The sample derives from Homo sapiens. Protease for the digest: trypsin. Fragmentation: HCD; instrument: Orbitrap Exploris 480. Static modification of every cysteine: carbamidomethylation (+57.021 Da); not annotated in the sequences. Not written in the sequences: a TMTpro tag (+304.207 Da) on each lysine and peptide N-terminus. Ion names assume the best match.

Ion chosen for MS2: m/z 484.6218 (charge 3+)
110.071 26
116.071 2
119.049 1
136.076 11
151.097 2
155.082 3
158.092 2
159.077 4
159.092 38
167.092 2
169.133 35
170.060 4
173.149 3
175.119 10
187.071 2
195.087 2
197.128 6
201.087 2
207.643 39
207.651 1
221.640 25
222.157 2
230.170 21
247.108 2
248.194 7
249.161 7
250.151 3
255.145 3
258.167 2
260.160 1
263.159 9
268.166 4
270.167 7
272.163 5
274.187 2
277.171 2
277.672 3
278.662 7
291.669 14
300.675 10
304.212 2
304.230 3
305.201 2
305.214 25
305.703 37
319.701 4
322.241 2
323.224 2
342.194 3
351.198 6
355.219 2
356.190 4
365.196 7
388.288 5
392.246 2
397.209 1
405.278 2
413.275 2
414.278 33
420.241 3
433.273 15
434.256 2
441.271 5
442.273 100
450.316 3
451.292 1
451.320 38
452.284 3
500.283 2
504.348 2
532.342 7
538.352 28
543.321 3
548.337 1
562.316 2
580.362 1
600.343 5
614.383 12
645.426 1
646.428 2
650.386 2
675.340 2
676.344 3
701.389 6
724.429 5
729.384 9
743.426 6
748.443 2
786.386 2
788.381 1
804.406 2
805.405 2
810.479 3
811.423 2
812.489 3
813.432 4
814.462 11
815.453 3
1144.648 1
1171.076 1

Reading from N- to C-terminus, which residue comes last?
The residue is lysine (K).

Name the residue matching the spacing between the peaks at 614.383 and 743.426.
The residue mass of glutamate (E) is 129.043, which matches the gap of 129.043.

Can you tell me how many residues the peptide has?
Residue count: 7.

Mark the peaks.
451.320: y1 +K
614.383: y2 +Y
743.426: y3 +E
814.462: y4 +A
442.273: b1 +H
221.640: b1++
270.167: b2++ +P
319.701: b3++ +V
355.219: b4++ +A
414.278: a1
268.166: internal-PVA
397.209: internal-PVAE
110.071: imm H
136.076: imm Y
305.214: intact tag

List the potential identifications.
HPVAEYK - confident, 99%

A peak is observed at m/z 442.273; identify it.
The m/z 442.273 peak is b1, meaning the first residue (H), charge 1+.

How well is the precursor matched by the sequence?
The calculated m/z equals 484.6216; accordingly, the error equals +0.4 ppm.

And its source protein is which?
Procollagen galactosyltransferase 2 (COLGALT2, Q8IYK4), residues 533 to 539.

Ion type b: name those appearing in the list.
b1, b2, b3 and b4.